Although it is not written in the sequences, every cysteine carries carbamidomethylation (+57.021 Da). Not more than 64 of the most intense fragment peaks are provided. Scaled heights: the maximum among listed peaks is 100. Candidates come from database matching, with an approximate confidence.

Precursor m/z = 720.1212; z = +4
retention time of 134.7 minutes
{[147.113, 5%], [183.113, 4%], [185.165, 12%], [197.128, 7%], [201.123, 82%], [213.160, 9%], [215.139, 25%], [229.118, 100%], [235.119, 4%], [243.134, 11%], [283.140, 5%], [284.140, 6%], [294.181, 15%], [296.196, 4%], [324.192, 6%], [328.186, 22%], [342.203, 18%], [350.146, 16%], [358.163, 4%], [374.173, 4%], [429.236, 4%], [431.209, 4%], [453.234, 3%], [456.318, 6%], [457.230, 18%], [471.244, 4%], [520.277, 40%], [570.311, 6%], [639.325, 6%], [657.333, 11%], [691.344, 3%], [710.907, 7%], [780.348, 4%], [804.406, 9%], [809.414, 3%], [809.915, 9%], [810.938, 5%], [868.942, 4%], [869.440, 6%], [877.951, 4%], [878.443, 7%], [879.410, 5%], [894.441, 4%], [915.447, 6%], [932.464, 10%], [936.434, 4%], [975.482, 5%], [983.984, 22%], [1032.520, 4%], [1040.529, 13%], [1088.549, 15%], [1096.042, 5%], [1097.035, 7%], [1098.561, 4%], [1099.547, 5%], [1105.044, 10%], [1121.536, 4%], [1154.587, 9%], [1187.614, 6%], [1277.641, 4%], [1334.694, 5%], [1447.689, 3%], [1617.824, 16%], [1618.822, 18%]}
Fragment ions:
- y1 +K, 147.113
- y2 +F, 294.181
- y4 +PE, 520.277
- y5 +H, 657.333
- y6 +F, 804.406
- y7 +Q, 932.464
- y9 +GV, 1088.549
- y10 +V, 1187.614
- y11 +F, 1334.694
- y13 +PW, 1617.824
- y13++, 809.414
- y14++ +H, 877.951
- y16++ +PD, 983.984
- y17++ +L, 1040.529
- y18++ +E, 1105.044
- y19++ +V, 1154.587
- b2 +DL, 229.118
- b3 +V, 328.186
- b4 +E, 457.230
- b5 +I, 570.311
- y5-H2O, 639.325
- y7-NH3, 915.447
- y14-H2O++, 868.942
- y14-NH3++, 869.440
- y16-NH3++, 975.482
- y18-H2O++, 1096.042
- a2, 201.123
- a4, 429.236
- internal-LV-CO, 185.165
- internal-LV, 213.160
- internal-EI-CO, 215.139
- internal-HP, 235.119
- internal-EI, 243.134
- internal-PW, 284.140
- internal-LVE-H2O, 324.192
- internal-LVE, 342.203
- internal-PDH, 350.146
- internal-PEF, 374.173
- internal-PWF, 431.209
- internal-EIVE, 471.244
- internal-PDHPWF, 780.348
- y13 isotope, 1618.822
Leading candidate: DLVEIVELPDHPWFVGVQFHPEFK
How sure: 0.99
Mods: none
Chemical formula: C139H197N31O36
Calculated monoisotopic mass: 2876.4538 Da
Share of listed intensity explained: 84%
Backbone bonds with an ion: 18 of 23
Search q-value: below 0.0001
Source protein: CTP synthase (pyrG, Q6MPP0)
Residues: 490-513
Organism: Bdellovibrio bacteriovorus

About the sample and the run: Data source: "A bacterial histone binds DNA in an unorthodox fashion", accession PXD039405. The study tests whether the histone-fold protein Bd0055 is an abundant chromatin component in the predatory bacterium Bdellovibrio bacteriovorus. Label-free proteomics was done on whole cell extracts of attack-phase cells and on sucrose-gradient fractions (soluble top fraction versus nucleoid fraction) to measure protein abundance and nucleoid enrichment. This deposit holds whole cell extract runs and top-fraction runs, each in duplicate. Conditions of this sample: organism: Bdellovibrio bacteriovorus; material: cells; extract: whole cell extract; method: Q Exactive, HCD, 120 min gradient. Enzyme: trypsin. Peptide fragmentation: HCD.